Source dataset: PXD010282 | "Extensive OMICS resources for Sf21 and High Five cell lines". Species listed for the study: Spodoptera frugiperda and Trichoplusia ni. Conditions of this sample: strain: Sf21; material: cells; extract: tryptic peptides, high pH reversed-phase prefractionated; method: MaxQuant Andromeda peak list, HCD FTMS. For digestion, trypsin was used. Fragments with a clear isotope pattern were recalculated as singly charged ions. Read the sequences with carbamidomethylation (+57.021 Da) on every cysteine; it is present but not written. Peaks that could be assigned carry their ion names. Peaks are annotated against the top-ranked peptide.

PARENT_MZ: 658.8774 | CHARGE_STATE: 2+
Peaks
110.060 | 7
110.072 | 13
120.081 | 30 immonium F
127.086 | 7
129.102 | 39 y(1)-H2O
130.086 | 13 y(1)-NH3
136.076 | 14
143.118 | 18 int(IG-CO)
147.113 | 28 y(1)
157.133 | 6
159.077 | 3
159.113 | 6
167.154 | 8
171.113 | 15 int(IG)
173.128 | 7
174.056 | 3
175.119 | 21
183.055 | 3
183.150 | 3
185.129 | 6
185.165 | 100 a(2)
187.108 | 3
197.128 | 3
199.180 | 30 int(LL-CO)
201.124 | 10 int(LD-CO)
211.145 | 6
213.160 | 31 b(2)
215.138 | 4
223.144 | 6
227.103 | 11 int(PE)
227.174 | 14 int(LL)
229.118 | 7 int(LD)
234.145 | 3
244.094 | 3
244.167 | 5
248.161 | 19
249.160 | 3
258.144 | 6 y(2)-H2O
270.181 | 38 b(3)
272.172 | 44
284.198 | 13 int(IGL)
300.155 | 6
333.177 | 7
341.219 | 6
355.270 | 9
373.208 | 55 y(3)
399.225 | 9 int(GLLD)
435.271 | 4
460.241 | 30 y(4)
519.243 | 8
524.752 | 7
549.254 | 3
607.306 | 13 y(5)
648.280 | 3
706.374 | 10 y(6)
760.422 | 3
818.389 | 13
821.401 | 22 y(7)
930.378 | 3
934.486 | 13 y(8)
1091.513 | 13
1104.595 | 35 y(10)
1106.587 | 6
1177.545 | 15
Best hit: VIGLLDVFSPEK [0.99]
PTMs: none
Monoisotopic mass: 1315.7388 Da
Error: +1.1 ppm
Bond coverage: 9 of 11
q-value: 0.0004
Measured neutral mass: 1315.740 Da
Termini: one end was not made by the enzyme